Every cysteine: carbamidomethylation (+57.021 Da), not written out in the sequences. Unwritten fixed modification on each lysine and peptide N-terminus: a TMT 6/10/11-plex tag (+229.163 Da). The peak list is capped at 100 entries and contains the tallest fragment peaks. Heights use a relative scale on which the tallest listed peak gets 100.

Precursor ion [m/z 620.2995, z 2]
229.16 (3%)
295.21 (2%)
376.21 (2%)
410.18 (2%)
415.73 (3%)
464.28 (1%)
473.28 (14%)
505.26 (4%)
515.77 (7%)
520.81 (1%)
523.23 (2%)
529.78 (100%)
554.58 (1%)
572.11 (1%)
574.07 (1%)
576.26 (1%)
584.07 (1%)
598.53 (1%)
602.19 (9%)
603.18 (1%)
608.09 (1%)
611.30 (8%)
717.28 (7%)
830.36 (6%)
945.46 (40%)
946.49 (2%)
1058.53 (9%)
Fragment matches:
ion	m/z
b7	945.46
b8	1058.53
prec-18^2	611.30
b5	717.28
b6	830.36
y4-18	505.26
y3	410.18
y2	295.21
b7 M+1	946.49
Call: GEDGEIDIY - near certain
Modified residues: only the fixed ones
Chemical formula: C51[13C]4H83N10[15N]O21
Monoisotopic mass: 1238.5870 Da
Mass error: -2.0 ppm
Explained intensity: 35%
Cleavages seen: 4 of 8
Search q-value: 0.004
Source protein: Aldehyde oxidase 1 (Aox1, Q9Z0U5)
Protein positions: 759-767
Measured neutral mass: 1238.584 Da
Specificity: one end was not made by the enzyme
Residues whose order the peaks leave open: G1-E5

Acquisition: Taxon: Rattus norvegicus. Recorded for this sample: strain: Han Wistar (RjHan:WI); time: 12 weeks on diet; diet: CDAA and CSAA animals mixed in one TMT plex. Cleaved with trypsin. Setup: Orbitrap Fusion Lumos, CID. Low-resolution MS/MS; allow 0.5 m/z on fragment masses.